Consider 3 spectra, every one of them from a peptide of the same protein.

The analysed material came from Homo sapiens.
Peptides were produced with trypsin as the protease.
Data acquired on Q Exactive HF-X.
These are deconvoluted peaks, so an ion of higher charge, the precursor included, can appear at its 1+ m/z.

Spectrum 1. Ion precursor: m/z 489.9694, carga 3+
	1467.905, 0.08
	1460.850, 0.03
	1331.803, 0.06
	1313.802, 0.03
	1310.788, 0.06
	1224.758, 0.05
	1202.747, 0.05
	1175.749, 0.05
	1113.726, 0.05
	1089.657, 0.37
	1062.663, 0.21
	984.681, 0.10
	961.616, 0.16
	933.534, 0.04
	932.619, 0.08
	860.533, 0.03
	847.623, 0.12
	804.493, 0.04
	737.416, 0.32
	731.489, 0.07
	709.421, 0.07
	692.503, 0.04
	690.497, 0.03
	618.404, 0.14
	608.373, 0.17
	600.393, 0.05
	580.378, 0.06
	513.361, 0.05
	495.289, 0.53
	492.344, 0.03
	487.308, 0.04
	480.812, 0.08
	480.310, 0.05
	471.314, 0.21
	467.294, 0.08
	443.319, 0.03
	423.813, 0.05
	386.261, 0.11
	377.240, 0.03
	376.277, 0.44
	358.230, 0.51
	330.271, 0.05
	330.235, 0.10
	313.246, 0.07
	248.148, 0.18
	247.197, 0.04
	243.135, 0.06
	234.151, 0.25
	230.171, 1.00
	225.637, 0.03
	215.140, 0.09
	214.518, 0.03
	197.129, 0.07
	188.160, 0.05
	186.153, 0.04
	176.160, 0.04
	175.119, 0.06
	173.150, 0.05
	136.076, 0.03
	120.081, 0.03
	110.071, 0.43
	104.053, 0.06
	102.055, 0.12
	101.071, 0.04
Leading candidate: [TMT6plex]-QHLEIELK[TMT6plex]
Certainty: very high
Other contenders: nothing close
Ions assigned:
	1467.905, 0.08 <parent>
	1460.850, 0.03 <none>
	1331.803, 0.06 <none>
	1313.802, 0.03 <none>
	1310.788, 0.06 <none>
	1224.758, 0.05 <none>
	1202.747, 0.05 <none>
	1175.749, 0.05 <none>
	1113.726, 0.05 <none>
	1089.657, 0.37 <none>
	1062.663, 0.21 <none>
	984.681, 0.10 <none>
	961.616, 0.16 <none>
	933.534, 0.04 <none>
	932.619, 0.08 <none>
	860.533, 0.03 <y5>
	847.623, 0.12 <none>
	804.493, 0.04 <none>
	737.416, 0.32 <b4>
	731.489, 0.07 <y4>
	709.421, 0.07 <a4>
	692.503, 0.04 <none>
	690.497, 0.03 <none>
	618.404, 0.14 <y3>
	608.373, 0.17 <b3>
	600.393, 0.05 <y3-H2O>
	580.378, 0.06 <a3>
	513.361, 0.05 <none>
	495.289, 0.53 <b2>
	492.344, 0.03 <none>
	487.308, 0.04 <y6(2+)>
	480.812, 0.08 <none>
	480.310, 0.05 <none>
	471.314, 0.21 <none>
	467.294, 0.08 <a2>
	443.319, 0.03 <none>
	423.813, 0.05 <none>
	386.261, 0.11 <none>
	377.240, 0.03 <none>
	376.277, 0.44 <y1>
	358.230, 0.51 <b1>
	330.271, 0.05 <none>
	330.235, 0.10 <a1>
	313.246, 0.07 <none>
	248.148, 0.18 <b2(2+)>
	247.197, 0.04 <none>
	243.135, 0.06 <int LE>
	234.151, 0.25 <none>
	230.171, 1.00 <intact tag>
	225.637, 0.03 <none>
	215.140, 0.09 <int LE-CO>
	214.518, 0.03 <none>
	197.129, 0.07 <none>
	188.160, 0.05 <none>
	186.153, 0.04 <none>
	176.160, 0.04 <none>
	175.119, 0.06 <none>
	173.150, 0.05 <none>
	136.076, 0.03 <none>
	120.081, 0.03 <none>
	110.071, 0.43 <H immonium>
	104.053, 0.06 <none>
	102.055, 0.12 <E immonium>
	101.071, 0.04 <Q immonium>

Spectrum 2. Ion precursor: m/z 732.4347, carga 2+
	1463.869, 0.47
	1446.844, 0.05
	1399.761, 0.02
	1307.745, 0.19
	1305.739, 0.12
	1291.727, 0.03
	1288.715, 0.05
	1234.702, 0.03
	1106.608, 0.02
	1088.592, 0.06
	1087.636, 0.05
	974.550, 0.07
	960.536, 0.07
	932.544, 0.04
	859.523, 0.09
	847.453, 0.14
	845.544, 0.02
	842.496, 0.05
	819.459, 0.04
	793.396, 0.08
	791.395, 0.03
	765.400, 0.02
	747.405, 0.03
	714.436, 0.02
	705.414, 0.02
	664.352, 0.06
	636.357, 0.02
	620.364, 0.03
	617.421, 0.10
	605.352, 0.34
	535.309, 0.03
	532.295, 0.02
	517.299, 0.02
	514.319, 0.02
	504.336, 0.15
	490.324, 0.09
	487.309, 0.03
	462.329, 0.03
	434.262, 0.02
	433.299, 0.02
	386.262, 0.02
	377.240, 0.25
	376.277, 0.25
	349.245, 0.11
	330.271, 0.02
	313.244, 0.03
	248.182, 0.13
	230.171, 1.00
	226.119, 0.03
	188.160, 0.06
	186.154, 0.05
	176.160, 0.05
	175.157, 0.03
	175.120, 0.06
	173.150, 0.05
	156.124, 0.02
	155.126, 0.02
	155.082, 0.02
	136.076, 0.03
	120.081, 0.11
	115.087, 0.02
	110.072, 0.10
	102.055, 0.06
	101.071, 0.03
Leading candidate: [TMT6plex]-FLDQNLQK[TMT6plex]
Certainty: very high
Other contenders: nothing close
Ions assigned:
	1463.869, 0.47 <parent>
	1446.844, 0.05 <none>
	1399.761, 0.02 <none>
	1307.745, 0.19 <none>
	1305.739, 0.12 <none>
	1291.727, 0.03 <none>
	1288.715, 0.05 <none>
	1234.702, 0.03 <none>
	1106.608, 0.02 <none>
	1088.592, 0.06 <b7>
	1087.636, 0.05 <y7>
	974.550, 0.07 <y6>
	960.536, 0.07 <b6>
	932.544, 0.04 <a6>
	859.523, 0.09 <y5>
	847.453, 0.14 <b5>
	845.544, 0.02 <none>
	842.496, 0.05 <y5-NH3>
	819.459, 0.04 <a5>
	793.396, 0.08 <none>
	791.395, 0.03 <none>
	765.400, 0.02 <none>
	747.405, 0.03 <none>
	714.436, 0.02 <y4-NH3>
	705.414, 0.02 <none>
	664.352, 0.06 <none>
	636.357, 0.02 <none>
	620.364, 0.03 <none>
	617.421, 0.10 <y3>
	605.352, 0.34 <b3>
	535.309, 0.03 <none>
	532.295, 0.02 <none>
	517.299, 0.02 <none>
	514.319, 0.02 <none>
	504.336, 0.15 <y2>
	490.324, 0.09 <b2>
	487.309, 0.03 <y2-NH3>
	462.329, 0.03 <a2>
	434.262, 0.02 <none>
	433.299, 0.02 <none>
	386.262, 0.02 <none>
	377.240, 0.25 <b1>
	376.277, 0.25 <y1>
	349.245, 0.11 <a1>
	330.271, 0.02 <none>
	313.244, 0.03 <none>
	248.182, 0.13 <none>
	230.171, 1.00 <intact tag>
	226.119, 0.03 <none>
	188.160, 0.06 <none>
	186.154, 0.05 <none>
	176.160, 0.05 <none>
	175.157, 0.03 <none>
	175.120, 0.06 <none>
	173.150, 0.05 <none>
	156.124, 0.02 <none>
	155.126, 0.02 <none>
	155.082, 0.02 <none>
	136.076, 0.03 <none>
	120.081, 0.11 <F immonium>
	115.087, 0.02 <none>
	110.072, 0.10 <none>
	102.055, 0.06 <none>
	101.071, 0.03 <Q immonium>

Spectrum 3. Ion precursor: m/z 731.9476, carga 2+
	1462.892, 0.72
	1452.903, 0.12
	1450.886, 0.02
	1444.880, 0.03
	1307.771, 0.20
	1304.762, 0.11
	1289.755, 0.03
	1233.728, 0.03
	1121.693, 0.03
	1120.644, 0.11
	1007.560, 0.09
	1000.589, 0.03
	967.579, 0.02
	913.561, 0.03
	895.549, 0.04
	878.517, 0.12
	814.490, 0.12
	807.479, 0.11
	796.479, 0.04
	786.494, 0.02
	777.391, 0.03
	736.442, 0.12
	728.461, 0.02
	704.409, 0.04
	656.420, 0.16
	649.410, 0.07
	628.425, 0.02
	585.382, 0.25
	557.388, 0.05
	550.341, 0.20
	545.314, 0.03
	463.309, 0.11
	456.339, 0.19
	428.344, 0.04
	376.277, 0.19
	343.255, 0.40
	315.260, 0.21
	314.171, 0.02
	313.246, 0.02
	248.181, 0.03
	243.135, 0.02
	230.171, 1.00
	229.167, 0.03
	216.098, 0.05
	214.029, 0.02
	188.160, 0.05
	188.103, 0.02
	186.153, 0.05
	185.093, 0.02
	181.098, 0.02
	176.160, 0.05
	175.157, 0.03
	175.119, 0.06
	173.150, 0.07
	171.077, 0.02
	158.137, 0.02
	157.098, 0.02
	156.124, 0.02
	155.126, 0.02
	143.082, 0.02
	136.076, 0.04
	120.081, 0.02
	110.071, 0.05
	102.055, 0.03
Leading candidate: [TMT6plex]-LLEAASVSSK[TMT6plex]
Certainty: very high
Other contenders: nothing close
Ions assigned:
	1462.892, 0.72 <parent>
	1452.903, 0.12 <none>
	1450.886, 0.02 <none>
	1444.880, 0.03 <none>
	1307.771, 0.20 <none>
	1304.762, 0.11 <none>
	1289.755, 0.03 <none>
	1233.728, 0.03 <none>
	1121.693, 0.03 <none>
	1120.644, 0.11 <y9>
	1007.560, 0.09 <y8>
	1000.589, 0.03 <b8>
	967.579, 0.02 <none>
	913.561, 0.03 <b7>
	895.549, 0.04 <b7-H2O>
	878.517, 0.12 <y7>
	814.490, 0.12 <b6>
	807.479, 0.11 <y6>
	796.479, 0.04 <b6-H2O>
	786.494, 0.02 <a6>
	777.391, 0.03 <none>
	736.442, 0.12 <y5>
	728.461, 0.02 <none>
	704.409, 0.04 <none>
	656.420, 0.16 <b4>
	649.410, 0.07 <y4>
	628.425, 0.02 <a4>
	585.382, 0.25 <b3>
	557.388, 0.05 <a3>
	550.341, 0.20 <y3>
	545.314, 0.03 <none>
	463.309, 0.11 <y2>
	456.339, 0.19 <b2>
	428.344, 0.04 <a2>
	376.277, 0.19 <y1>
	343.255, 0.40 <b1>
	315.260, 0.21 <a1>
	314.171, 0.02 <int LEA>
	313.246, 0.02 <none>
	248.181, 0.03 <none>
	243.135, 0.02 <int LE>
	230.171, 1.00 <intact tag>
	229.167, 0.03 <none>
	216.098, 0.05 <none>
	214.029, 0.02 <none>
	188.160, 0.05 <none>
	188.103, 0.02 <none>
	186.153, 0.05 <none>
	185.093, 0.02 <none>
	181.098, 0.02 <none>
	176.160, 0.05 <none>
	175.157, 0.03 <none>
	175.119, 0.06 <none>
	173.150, 0.07 <none>
	171.077, 0.02 <none>
	158.137, 0.02 <none>
	157.098, 0.02 <none>
	156.124, 0.02 <none>
	155.126, 0.02 <none>
	143.082, 0.02 <int AA>
	136.076, 0.04 <none>
	120.081, 0.02 <none>
	110.071, 0.05 <none>
	102.055, 0.03 <E immonium>

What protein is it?
Desmoplakin (DSP, P15924).